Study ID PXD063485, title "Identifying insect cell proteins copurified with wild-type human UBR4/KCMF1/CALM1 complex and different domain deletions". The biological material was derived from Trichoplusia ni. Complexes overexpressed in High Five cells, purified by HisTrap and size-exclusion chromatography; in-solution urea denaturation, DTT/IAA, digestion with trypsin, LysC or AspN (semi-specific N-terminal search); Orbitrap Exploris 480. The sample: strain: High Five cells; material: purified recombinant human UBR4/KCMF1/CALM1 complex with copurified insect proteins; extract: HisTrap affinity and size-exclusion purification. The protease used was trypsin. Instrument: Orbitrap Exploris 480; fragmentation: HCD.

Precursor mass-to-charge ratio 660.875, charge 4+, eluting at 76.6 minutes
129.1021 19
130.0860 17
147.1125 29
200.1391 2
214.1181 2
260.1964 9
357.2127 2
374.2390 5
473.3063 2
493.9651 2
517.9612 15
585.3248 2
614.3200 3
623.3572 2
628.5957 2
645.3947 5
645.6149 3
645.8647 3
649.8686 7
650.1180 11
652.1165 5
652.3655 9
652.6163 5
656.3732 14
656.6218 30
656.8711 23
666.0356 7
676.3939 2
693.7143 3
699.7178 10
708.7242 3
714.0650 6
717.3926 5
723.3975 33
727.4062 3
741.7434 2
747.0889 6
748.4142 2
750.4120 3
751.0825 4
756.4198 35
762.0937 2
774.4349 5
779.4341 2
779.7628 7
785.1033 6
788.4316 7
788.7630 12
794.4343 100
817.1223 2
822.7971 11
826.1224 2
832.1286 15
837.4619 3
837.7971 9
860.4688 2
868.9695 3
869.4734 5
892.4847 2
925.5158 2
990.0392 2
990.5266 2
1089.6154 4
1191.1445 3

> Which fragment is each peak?
- y1 +K, 147.1125
- y2 +I, 260.1964
- y3 +N, 374.2390
- y4 +V, 473.3063
- y6 +TA, 645.3947
- y7 +E, 774.4349
- y10 +TTL, 1089.6154
- y18+++, 676.3939
- y20+++ +SE, 748.4142
- b5, 614.3200
- b6 +I, 727.4062
- b13+++, 517.9612
- b15+++ +TT, 585.3248
- b17+++ +LE, 666.0356
- b18+++ +T, 699.7178
- b19+++ +A, 723.3975
- b20+++ +V, 756.4198
- b21++ +N, 1191.1445
- b21+++, 794.4343
- b22+++ +I, 832.1286
- y1-H2O, 129.1021
- y1-NH3, 130.0860
- y3-NH3, 357.2127
- y13-NH3++, 750.4120
- y16-NH3++, 892.4847
- b15-NH3++, 868.9695
- b16-NH3++, 925.5158
- b17-NH3++, 990.0392
- precursor-H2O++++, 656.3732
- precursor-NH3++++, 656.6218
- internal-VN, 214.1181
- precursor-NH3++++ 13C, 656.8711
- b15-NH3++ 13C, 869.4734

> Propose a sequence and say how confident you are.
1. QLRSEILGQVRRDTTLETAVNIK: 0.99

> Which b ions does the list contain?
b5, b6, b13, b15, b17, b18, b19, b20, b21 and b22.